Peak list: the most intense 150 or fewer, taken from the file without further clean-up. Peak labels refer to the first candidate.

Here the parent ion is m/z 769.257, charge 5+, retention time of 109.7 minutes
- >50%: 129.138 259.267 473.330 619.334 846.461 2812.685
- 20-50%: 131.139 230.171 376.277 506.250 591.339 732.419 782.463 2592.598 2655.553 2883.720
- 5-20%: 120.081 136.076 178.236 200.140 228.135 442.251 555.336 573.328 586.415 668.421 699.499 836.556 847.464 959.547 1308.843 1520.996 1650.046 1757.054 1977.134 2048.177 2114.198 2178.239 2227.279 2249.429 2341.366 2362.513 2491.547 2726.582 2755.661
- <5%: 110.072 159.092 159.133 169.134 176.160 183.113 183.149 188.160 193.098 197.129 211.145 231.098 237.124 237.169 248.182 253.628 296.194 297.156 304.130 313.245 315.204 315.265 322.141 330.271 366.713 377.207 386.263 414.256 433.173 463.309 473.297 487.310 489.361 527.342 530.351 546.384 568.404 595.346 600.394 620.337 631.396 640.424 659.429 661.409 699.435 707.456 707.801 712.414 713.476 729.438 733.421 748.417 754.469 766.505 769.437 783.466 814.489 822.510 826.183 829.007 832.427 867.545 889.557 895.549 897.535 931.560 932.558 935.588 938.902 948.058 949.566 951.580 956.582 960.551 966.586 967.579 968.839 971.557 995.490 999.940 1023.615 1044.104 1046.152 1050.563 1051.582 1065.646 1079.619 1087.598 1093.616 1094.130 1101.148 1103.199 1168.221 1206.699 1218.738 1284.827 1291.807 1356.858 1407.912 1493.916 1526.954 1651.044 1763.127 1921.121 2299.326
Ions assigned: imm H at 110.072 | reporter ion at 129.138 | reporter ion at 131.139 | imm Y at 136.076 | LP-CO internal at 183.149 | IN-CO internal at 200.140 | LP internal at 211.145 | IN internal at 228.135 | tag ion at 230.171 | TE internal at 231.098 | y2++ at 237.169 | GYT-H2O internal at 304.130 | GYT internal at 322.141 | y1+ at 376.277 | b1+ at 377.207 | b2-CH4SO+ at 442.251 | K(tmt)D internal at 473.297 | y2+ at 473.330 | EK(tmt) internal at 487.310 | b2+ at 506.250 | b3-CH4SO+ at 555.336 | y3-H2O+ at 568.404 | y3+ at 586.415 | a3+ at 591.339 | IEK(tmt) internal at 600.394 | b3+ at 619.334 | b3+ M+1 at 620.337 | b4-CH4SO+ at 668.421 | y4+ at 699.499 | IEK(tmt)L internal at 713.476 | EIEK(tmt) internal at 729.438 | b4+ at 732.419 | b4+ M+1 at 733.421 | b5-CH4SO+ at 782.463 | b5-CH4SO+ M+1 at 783.466 | y5+ at 836.556 | b5+ at 846.461 | b5+ M+1 at 847.464 | b6-CH4SO+ at 895.549 | y6+ at 951.580 | b6+ at 959.547 | b6+ M+1 at 960.551 | b7-CH4SO+ at 966.586 | b8+ at 1087.598 | y7-NH3+ at 1291.807 | y7+ at 1308.843 | y8+ at 1407.912 | y9+ at 1520.996 | y10+ at 1650.046 | y10+ M+1 at 1651.044 | y11+ at 1763.127 | y13+ at 2249.429 | y14+ at 2362.513 | y15+ at 2491.547 | y16+ at 2592.598 | y17+ at 2755.661 | y18+ at 2812.685 | y19+ at 2883.720
Shortlist: {"(tmt)-M(ox)EIINIAGYTEIEK(tmt)LEIVK(tmt)DHLLPK(tmt)": "99%"}
Modified residues: a TMT 6/10/11-plex tag on the N-terminus, oxidation on M1, a TMT 6/10/11-plex tag on K14, a TMT 6/10/11-plex tag on K19 and a TMT 6/10/11-plex tag on K25; Calculated monoisotopic mass: 3841.2450 Da; Bond coverage: 23 of 24; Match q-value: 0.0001; Taxon: Bacillus subtilis; Residues whose order the peaks leave open: E13-K14

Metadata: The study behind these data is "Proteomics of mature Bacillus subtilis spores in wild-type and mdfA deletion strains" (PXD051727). Sample: Bacillus subtilis PY79. Sample conditions: strain: PY79; material: mature spores; extract: high pH reversed-phase peptide fraction; fraction: 6. The digest was prepared with trypsin. Mass spectrometer: Orbitrap Fusion.